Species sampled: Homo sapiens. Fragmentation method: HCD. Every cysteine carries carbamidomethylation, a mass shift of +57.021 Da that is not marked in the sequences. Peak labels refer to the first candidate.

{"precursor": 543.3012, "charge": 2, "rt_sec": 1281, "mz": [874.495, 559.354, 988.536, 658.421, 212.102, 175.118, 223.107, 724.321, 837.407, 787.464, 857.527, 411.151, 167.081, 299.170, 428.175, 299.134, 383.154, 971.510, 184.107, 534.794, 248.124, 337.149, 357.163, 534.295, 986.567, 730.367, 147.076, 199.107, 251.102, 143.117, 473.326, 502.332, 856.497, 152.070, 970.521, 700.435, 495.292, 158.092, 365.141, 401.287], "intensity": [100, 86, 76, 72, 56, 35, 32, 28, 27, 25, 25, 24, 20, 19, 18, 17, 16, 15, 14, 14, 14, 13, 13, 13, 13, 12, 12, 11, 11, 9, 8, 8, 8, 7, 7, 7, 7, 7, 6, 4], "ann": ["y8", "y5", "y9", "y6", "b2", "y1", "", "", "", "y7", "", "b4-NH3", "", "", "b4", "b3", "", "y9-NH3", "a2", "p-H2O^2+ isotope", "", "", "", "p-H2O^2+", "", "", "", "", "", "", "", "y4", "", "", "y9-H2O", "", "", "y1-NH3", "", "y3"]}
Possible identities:
* PNSEVGTILR (0.99)
Formula: C46H80N14O16
Calculated monoisotopic mass: 1084.5877 Da
Precursor error: +0.2 ppm
Matched intensity: 65%
Source protein: Guanine nucleotide-binding protein-like 3-like protein (GNL3L, Q9NVN8)
Location: 311-320
Neutral mass: 1084.588 Da